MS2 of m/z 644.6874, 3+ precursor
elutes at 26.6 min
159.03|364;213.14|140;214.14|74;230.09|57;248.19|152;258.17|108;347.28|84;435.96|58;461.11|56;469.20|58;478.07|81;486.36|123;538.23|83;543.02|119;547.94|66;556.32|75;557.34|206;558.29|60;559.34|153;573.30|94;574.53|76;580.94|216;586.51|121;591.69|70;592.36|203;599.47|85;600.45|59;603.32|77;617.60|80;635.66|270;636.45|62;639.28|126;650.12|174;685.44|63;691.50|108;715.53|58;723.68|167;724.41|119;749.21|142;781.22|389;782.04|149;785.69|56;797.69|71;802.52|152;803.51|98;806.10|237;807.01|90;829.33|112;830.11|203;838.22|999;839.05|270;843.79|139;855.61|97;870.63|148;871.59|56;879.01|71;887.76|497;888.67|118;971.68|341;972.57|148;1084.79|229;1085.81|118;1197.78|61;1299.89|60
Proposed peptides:
1. SAVNDM(+15.99)TLITGQKPIVTK (99%)
Chemical formula: C83H146N22O28S
Theoretical neutral mass: 1931.0398 Da
Error: +0.3 ppm
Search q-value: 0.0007
Protein's organism: Ruminiclostridium cellulolyticum
Neutral mass: 1931.040 Da
Order not fixed by the main ion series: S1-A2, G11-Q12, P14-I15, T17-K18
Interpreted peaks:
159.03|364 [b2];213.14|140 [?];214.14|74 [?];230.09|57 [?];248.19|152 [y2];258.17|108 [b3];347.28|84 [y3];435.96|58 [y8++];461.11|56 [?];469.20|58 [b5-H2O];478.07|81 [?];486.36|123 [y9++];538.23|83 [?];543.02|119 [y10++];547.94|66 [?];556.32|75 [?];557.34|206 [y5];558.29|60 [y5 M+1];559.34|153 [y15+++];573.30|94 [?];574.53|76 [?];580.94|216 [?];586.51|121 [?];591.69|70 [?];592.36|203 [y16+++];599.47|85 [y11++];600.45|59 [?];603.32|77 [?];617.60|80 [?];635.66|270 [?];636.45|62 [?];639.28|126 [?];650.12|174 [y12++];685.44|63 [y6];691.50|108 [?];715.53|58 [?];723.68|167 [y13++];724.41|119 [?];749.21|142 [?];781.22|389 [y14++];782.04|149 [?];785.69|56 [?];797.69|71 [?];802.52|152 [?];803.51|98 [?];806.10|237 [?];807.01|90 [?];829.33|112 [?];830.11|203 [?];838.22|999 [y15++];839.05|270 [?];843.79|139 [?];855.61|97 [?];870.63|148 [y8];871.59|56 [y8 M+1];879.01|71 [?];887.76|497 [y16++];888.67|118 [?];971.68|341 [y9];972.57|148 [y9 M+1];1084.79|229 [y10];1085.81|118 [y10 M+1];1197.78|61 [y11];1299.89|60 [?]

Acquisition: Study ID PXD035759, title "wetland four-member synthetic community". The sample: organism: Ruminiclostridium cellulolyticum + Desulfovibrio vulgaris + Methanospirillum hungatei + Methanosaeta concilii; strain: H10 + Hildenborough + JF-1 + GP6; material: cells (quad-culture cell pellet); medium: modified VM medium with 10 g/L cellulose. Digestion: trypsin. Note that the data were acquired on LTQ Orbitrap Elite with HCD fragmentation. Fragment tolerance: 0.5 m/z.